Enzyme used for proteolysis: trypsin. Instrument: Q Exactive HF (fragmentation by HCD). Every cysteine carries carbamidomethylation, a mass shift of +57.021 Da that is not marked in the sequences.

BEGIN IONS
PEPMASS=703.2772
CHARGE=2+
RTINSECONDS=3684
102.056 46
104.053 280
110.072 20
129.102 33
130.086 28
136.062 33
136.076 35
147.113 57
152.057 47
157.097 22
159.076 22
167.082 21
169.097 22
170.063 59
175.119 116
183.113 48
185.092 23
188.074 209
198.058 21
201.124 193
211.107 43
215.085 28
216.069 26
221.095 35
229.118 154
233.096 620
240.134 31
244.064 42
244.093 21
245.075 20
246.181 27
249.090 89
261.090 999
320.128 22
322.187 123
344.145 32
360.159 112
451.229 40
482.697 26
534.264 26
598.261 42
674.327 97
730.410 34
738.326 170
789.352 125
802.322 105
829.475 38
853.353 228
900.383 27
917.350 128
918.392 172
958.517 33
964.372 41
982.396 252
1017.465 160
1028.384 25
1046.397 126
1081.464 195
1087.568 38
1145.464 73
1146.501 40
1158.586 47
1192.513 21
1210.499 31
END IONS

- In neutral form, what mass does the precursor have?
  1404.540 Da, from (m/z − 1.00728) × 2.

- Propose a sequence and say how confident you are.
  MEVEDGM(ox)M(ox)EFR (almost certain, 99%)

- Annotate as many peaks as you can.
  y1	175.119
y2	322.187
y3	451.229
y4	598.261
y6	802.322
y7	917.350
y8	1046.397
y9	1145.464
b2	261.090
b3	360.159
y4-CH4SO	534.264
y6-CH4SO	738.326
y7-CH4SO	853.353
y8-CH4SO	982.396
y8-H2O	1028.384
y9-CH4SO	1081.464
y10-CH4SO	1210.499
a2	233.096
internal-EV-CO	201.124
internal-EV-H2O	211.107
internal-EV	229.118
internal-ED	245.075
internal-VED	344.145
E immonium	102.056
M immonium	104.053
Probable co-eluting peptide: M(ox)TAEEVQDQIVK (2+), giving y1 147.113, y2 246.181, b2 249.090, b3 320.128, y6 730.410, y7 829.475, y8 958.517, y9 1087.568